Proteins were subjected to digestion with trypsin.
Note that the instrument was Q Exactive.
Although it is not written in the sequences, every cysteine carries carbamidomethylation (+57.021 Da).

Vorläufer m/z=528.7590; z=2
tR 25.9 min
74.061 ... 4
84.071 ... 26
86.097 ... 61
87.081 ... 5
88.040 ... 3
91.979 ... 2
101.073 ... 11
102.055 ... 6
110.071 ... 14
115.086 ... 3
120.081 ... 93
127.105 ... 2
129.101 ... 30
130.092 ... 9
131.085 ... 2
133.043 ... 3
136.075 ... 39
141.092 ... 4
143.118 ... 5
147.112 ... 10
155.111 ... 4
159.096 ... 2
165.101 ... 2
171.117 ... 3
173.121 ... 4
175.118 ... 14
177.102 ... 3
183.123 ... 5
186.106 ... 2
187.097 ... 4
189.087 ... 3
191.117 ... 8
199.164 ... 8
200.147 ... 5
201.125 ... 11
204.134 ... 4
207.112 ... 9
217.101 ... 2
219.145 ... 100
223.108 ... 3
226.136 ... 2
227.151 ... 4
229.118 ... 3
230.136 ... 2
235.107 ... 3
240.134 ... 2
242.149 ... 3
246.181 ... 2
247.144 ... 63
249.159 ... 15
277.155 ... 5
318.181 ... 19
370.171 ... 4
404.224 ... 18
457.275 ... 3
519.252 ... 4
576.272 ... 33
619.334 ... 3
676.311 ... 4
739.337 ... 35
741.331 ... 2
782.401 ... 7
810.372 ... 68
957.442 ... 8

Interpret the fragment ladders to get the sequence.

A precursor at m/z 528.7590 with charge 2+ means a neutral mass of 1055.503 Da.

The y series is read from the C-terminus and starts from water plus a proton (19.018):
y1 175.118: +156.100 = R
y3 404.224: +229.106 = a gap that may be Q + T (this step gives no order)
y4 519.252: +115.028 = D
y5 576.272: +57.020 = G
y6 739.337: +163.065 = Y
y7 810.372: +71.035 = A
y8 957.442: +147.070 = F
From the final y ion to the whole peptide (MH+): 99.07 = V

b ladder from the N-terminus, baseline proton = 1.007:
b2 247.144: +246.137 = a gap that may be F + V (this step gives no order)
b3 318.181: +71.037 = A

Combined: VFAYGD<229.106>R. These steps give only the mass of each gap.

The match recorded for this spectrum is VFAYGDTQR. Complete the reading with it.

TQ weighs 229.106, for the gap of 229.106.
The whole peptide comes to 1055.504 Da, against 1055.503 measured.

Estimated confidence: confident, 99%
Fragment annotation: [(74.06, "imm T"), (88.04, "imm D"), (120.08, "imm F"), (136.08, "imm Y"), (175.12, "y(1)"), (207.11, "int AY-CO"), (235.11, "int AY"), (247.14, "b(2)"), (318.18, "b(3)"), (370.17, "y(6)^2+"), (404.22, "y(3)"), (519.25, "y(4)"), (576.27, "y(5)"), (739.34, "y(6)"), (810.37, "y(7)"), (957.44, "y(8)")]